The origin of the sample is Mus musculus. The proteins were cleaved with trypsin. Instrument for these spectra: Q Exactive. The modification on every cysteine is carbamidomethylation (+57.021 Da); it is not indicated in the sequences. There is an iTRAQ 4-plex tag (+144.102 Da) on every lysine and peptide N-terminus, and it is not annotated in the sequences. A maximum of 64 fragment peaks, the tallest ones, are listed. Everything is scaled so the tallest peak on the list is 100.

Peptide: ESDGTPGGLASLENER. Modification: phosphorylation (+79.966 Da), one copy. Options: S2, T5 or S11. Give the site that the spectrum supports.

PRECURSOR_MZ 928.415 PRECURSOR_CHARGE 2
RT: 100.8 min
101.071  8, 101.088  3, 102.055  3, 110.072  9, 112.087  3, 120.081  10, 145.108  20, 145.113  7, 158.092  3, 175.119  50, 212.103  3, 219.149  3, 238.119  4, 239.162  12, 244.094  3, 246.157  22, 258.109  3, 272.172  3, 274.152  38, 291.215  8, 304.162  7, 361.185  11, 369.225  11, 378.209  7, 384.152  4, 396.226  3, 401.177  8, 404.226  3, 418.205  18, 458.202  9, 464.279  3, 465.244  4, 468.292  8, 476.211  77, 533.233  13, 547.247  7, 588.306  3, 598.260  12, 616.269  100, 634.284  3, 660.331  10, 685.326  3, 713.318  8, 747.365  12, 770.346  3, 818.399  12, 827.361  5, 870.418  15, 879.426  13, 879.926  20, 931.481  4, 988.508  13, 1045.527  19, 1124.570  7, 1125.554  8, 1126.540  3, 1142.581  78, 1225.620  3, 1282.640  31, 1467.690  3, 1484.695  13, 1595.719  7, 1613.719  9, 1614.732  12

The location is T5: ESDGT(+79.97)PGGLASLENER. T5 fits b2 at 361.185, b3 at 476.211 and b4 at 533.233; the alternative, S2, fails to. The assignment to T5 agrees with y9 at 988.508, y10 at 1045.527 and y11 at 1142.581, while the assignment to S11 does not.

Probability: 0.99
Peak identities: 175.119 y1, 304.162 y2, 418.205 y3, 547.247 y4, 660.331 y5, 747.365 y6, 818.399 y7, 931.481 y8, 988.508 y9, 1045.527 y10, 1142.581 y11, 274.152 b1, 361.185 b2, 476.211 b3, 533.233 b4, 158.092 y1-NH3, 401.177 y3-NH3, 1124.570 y11-H2O, 1125.554 y11-NH3, 1225.620 y12-H3PO4, 1282.640 y13-H3PO4, 1484.695 y15-H3PO4, 458.202 b3-H2O, 616.269 b5-H3PO4, 713.318 b6-H3PO4, 770.346 b7-H3PO4, 827.361 b8-H3PO4, 246.157 a1, 879.426 precursor-H3PO4++, 212.103 internal PGG, 244.094 internal EN, 396.226 internal PGGLA, 102.055 Imm-E, 112.087 Imm-R-NH3, 145.108 whole tag, 879.926 precursor-H3PO4++ 13C